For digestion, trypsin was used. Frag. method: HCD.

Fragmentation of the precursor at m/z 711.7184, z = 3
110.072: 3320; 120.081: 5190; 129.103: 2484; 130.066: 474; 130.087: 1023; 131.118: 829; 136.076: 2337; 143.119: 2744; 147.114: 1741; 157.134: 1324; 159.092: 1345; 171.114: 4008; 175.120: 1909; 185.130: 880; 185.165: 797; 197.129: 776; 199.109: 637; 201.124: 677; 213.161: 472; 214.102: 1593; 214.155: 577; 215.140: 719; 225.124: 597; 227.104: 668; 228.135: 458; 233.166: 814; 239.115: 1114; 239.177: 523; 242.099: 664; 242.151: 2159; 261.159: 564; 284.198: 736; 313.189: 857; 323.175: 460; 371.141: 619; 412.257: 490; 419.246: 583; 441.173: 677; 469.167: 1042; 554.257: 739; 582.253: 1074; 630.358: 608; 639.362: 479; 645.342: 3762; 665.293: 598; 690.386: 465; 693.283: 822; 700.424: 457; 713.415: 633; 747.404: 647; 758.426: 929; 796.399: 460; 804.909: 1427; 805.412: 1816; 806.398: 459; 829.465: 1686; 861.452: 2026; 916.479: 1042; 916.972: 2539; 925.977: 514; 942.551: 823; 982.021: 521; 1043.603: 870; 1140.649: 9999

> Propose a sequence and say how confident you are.
- VAIQLN(deam)DTHPTLAIPELMR | 0.95

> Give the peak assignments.
175.120 -> y1, 419.246 -> y3, 645.342 -> y5, 323.175 -> y5 2+, 758.426 -> y6, 829.465 -> y7, 942.551 -> y8, 1043.603 -> y9, 1140.649 -> y10, 639.362 -> y11 2+, 747.404 -> y13 2+, 804.909 -> y14 2+, 861.452 -> y15 2+, 982.021 -> y17 2+, 171.114 -> b2, 284.198 -> b3, 412.257 -> b4, 630.358 -> y11-H2O 2+, 796.399 -> y14-NH3 2+, 916.479 -> y16-H2O 2+, 916.972 -> y16-NH3 2+, 143.119 -> a2, 157.134 -> int(AI-CO), 185.130 -> int(AI), 197.129 -> int(TL-H2O), 199.109 -> int(PT), 214.155 -> int(IQ-CO), 215.140 -> int(TL), 227.104 -> int(PE), 239.115 -> int(TH), 242.151 -> int(IQ), 313.189 -> int(AIQ), 469.167 -> int(N(deam)DTH), 110.072 -> H immonium, 805.412 -> y14 2+ M+1

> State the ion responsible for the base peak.
For m/z 1140.649, the assignment is y10: the last 10 residues (PTLAIPELMR), charge 1+.

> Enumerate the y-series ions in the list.
y1, y3, y5, y6, y7, y8, y9, y10, y11, y13, y14, y15 and y17.